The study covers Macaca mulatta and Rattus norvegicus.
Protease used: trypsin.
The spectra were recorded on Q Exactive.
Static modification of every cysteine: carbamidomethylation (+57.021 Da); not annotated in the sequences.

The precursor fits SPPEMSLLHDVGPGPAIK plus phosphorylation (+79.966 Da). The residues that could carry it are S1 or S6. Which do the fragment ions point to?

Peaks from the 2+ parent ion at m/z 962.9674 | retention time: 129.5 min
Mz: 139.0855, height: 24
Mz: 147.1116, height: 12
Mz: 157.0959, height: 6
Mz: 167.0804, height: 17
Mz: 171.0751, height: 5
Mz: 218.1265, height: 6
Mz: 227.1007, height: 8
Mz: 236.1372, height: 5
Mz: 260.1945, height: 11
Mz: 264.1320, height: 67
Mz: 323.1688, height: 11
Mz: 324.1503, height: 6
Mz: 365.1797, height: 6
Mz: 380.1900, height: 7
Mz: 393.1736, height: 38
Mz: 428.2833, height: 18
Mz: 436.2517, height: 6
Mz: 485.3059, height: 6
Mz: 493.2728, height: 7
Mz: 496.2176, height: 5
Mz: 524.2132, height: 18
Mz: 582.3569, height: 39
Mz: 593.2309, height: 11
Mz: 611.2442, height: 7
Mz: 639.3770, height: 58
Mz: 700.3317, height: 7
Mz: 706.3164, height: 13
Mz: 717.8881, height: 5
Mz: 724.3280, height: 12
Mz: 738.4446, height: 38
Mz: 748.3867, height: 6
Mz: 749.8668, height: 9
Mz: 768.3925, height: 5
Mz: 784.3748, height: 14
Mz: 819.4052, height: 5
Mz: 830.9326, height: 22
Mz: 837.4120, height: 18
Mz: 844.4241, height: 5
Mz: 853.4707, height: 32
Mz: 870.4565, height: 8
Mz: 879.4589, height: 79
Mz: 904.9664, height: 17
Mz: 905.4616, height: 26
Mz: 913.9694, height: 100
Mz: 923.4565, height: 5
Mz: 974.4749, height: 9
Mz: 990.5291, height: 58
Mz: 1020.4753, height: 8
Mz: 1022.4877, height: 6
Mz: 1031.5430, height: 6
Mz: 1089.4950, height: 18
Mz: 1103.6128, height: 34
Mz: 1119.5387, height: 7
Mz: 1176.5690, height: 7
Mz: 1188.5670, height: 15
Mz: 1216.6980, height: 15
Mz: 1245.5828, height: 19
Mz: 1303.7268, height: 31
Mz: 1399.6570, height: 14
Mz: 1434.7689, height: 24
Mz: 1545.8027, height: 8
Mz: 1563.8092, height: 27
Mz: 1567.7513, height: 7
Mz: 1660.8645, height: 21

S1 bears the modification, and the peptide is S[Phospho]PPEMSLLHDVGPGPAIK. y17(2+) at 879.4589, y13 at 1303.7268 and y15 at 1563.8092 can be matched with the modification on S1, but not with it on S6.

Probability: 99%
Marked peaks:
* 147.1116 = y1
* 157.0959 = internal VG
* 167.0804 = b2-H3PO4
* 227.1007 = internal PE
* 260.1945 = y2
* 264.1320 = b3-H3PO4
* 323.1688 = internal PGPA
* 324.1503 = internal PPE
* 393.1736 = b4-H3PO4
* 428.2833 = y4
* 436.2517 = internal PGPAI
* 485.3059 = y5
* 524.2132 = b5-H3PO4
* 582.3569 = y6
* 611.2442 = b6-H3PO4
* 639.3770 = y7
* 700.3317 = b14-H3PO4(2+)
* 717.8881 = y14(2+)
* 724.3280 = b7-H3PO4
* 738.4446 = y8
* 784.3748 = b16-H3PO4(2+)
* 830.9326 = y16(2+)
* 837.4120 = b8-H3PO4
* 853.4707 = y9
* 870.4565 = y17-H2O(2+)
* 879.4589 = y17(2+)
* 913.9694 = precursor-H3PO4(2+)
* 974.4749 = b9-H3PO4
* 990.5291 = y10
* 1089.4950 = b10-H3PO4
* 1103.6128 = y11
* 1188.5670 = b11-H3PO4
* 1216.6980 = y12
* 1245.5828 = b12-H3PO4
* 1303.7268 = y13
* 1399.6570 = b14-H3PO4
* 1434.7689 = y14
* 1545.8027 = y15-H2O
* 1563.8092 = y15
* 1567.7513 = b16-H3PO4
* 1660.8645 = y16